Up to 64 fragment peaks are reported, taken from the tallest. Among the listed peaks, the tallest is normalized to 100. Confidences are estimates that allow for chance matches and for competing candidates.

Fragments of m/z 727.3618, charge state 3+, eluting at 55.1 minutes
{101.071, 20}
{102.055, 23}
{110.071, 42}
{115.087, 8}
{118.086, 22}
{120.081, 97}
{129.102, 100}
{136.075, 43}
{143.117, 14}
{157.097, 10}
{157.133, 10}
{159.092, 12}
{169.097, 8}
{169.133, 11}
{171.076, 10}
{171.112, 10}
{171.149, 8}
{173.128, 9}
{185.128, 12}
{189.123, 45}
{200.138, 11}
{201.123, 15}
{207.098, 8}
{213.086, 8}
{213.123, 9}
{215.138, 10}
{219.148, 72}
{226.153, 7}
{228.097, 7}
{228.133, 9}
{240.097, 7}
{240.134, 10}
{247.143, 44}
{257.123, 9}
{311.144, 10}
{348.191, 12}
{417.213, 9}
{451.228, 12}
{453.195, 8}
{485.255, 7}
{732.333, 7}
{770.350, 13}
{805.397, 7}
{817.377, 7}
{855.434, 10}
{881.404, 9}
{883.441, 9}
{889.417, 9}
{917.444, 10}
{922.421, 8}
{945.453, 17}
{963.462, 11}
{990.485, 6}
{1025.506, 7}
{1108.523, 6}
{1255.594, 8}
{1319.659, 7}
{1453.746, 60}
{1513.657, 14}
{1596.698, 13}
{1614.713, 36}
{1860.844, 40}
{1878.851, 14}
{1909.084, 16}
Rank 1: FVTSSSGSYGGVRGGSFSGTLAV 90%
PTMs: none | Molecular formula: C95H146N26O33 | Matched intensity: 37% | Cleavages seen: 7 of 22 | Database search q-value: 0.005 | Species: Mus musculus | Observed mass: 2179.064 Da | Order not shown by the fragments: F1-V2, S4-F17, S18-G19
Peak assignments:
{101.071, 20} [?]
{102.055, 23} [?]
{110.071, 42} [?]
{115.087, 8} [?]
{118.086, 22} [y1]
{120.081, 97} [imm F]
{129.102, 100} [?]
{136.075, 43} [imm Y]
{143.117, 14} [?]
{157.097, 10} [?]
{157.133, 10} [?]
{159.092, 12} [?]
{169.097, 8} [?]
{169.133, 11} [?]
{171.076, 10} [?]
{171.112, 10} [y2-H2O]
{171.149, 8} [?]
{173.128, 9} [?]
{185.128, 12} [?]
{189.123, 45} [y2]
{200.138, 11} [?]
{201.123, 15} [?]
{207.098, 8} [?]
{213.086, 8} [?]
{213.123, 9} [?]
{215.138, 10} [?]
{219.148, 72} [a2]
{226.153, 7} [?]
{228.097, 7} [?]
{228.133, 9} [?]
{240.097, 7} [?]
{240.134, 10} [?]
{247.143, 44} [b2]
{257.123, 9} [?]
{311.144, 10} [?]
{348.191, 12} [b3]
{417.213, 9} [b4-H2O]
{451.228, 12} [?]
{453.195, 8} [?]
{485.255, 7} [?]
{732.333, 7} [?]
{770.350, 13} [?]
{805.397, 7} [?]
{817.377, 7} [b17²⁺]
{855.434, 10} [?]
{881.404, 9} [?]
{883.441, 9} [?]
{889.417, 9} [b19²⁺]
{917.444, 10} [?]
{922.421, 8} [?]
{945.453, 17} [?]
{963.462, 11} [?]
{990.485, 6} [?]
{1025.506, 7} [?]
{1108.523, 6} [?]
{1255.594, 8} [?]
{1319.659, 7} [?]
{1453.746, 60} [?]
{1513.657, 14} [?]
{1596.698, 13} [?]
{1614.713, 36} [?]
{1860.844, 40} [b20-H2O]
{1878.851, 14} [b20]
{1909.084, 16} [?]

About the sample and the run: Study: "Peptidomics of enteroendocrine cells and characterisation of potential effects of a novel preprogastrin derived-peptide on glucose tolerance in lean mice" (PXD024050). Species: Mus musculus. Take into account that no protease digestion was applied to these peptides. MS/MS acquired on Q Exactive.